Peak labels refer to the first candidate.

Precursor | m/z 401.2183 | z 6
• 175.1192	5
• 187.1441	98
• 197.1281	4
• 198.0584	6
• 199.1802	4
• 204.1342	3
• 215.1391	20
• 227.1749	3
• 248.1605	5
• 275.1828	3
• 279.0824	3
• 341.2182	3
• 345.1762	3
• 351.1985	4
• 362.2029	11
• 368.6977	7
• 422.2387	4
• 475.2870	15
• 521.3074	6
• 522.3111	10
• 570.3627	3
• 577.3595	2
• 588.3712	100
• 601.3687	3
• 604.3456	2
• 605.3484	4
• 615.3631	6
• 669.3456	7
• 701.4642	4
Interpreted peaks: 204.13 -> y2 | 351.20 -> b4-NH3 | 368.70 -> y9-NH3^2 | 669.35 -> y14^2
Peptide: AAKPLPFKDPNFVHSGHGGAVAGK
Confidence: toss-up, 60%
Alternatives: n/a

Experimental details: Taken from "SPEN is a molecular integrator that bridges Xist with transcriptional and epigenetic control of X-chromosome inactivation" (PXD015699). The specimen is from Mus musculus. Sample conditions: material: nuclear extract; extract: GFP-trap immunoprecipitate. The digestion used trypsin. Tandem mass spectra were obtained on Q Exactive HF-X by means of HCD fragmentation.